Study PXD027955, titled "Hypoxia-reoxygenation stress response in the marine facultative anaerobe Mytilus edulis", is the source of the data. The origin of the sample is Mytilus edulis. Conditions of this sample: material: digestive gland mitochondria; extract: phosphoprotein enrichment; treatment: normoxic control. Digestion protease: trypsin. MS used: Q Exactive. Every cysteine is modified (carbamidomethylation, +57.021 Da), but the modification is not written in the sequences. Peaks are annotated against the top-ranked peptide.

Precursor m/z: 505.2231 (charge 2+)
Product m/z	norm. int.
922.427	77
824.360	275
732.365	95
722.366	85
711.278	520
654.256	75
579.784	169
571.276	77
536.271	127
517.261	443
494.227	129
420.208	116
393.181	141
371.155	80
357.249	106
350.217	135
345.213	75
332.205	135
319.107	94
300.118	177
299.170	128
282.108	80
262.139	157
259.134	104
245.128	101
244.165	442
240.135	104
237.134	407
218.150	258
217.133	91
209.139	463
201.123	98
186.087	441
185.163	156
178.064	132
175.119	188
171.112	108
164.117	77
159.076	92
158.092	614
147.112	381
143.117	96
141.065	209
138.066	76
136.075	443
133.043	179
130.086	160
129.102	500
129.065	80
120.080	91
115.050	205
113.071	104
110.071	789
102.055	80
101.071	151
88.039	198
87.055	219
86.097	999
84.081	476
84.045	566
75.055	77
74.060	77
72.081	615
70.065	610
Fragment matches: y_1 147.112, y_2 262.139, y_3 393.181, y_4 494.227, y_5 654.256, y_6 711.278, y_7 824.360, b_2 186.087, b_3 299.170, y_1-H2O 129.102, y_1-NH3 130.086, a_1 87.055, a_2 158.092, int GCT 319.107, Imm-T 74.060, Imm-K-NH3 84.081, Imm-L/I 86.097, Imm-D 88.039, Imm-C(cam) 133.043
Suggested sequence: NAIGCTMDK, firm
Molecular formula: C39H68N12O15S2
Calculated monoisotopic mass: 1008.4369 Da
Explained intensity: 39%
Bonds covered: 7 of 8
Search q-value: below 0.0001
Protein: B30.2/SPRY domain-containing protein (MEDL_60654, A0A8S3UXC0)
Precursor neutral mass: 1008.432 Da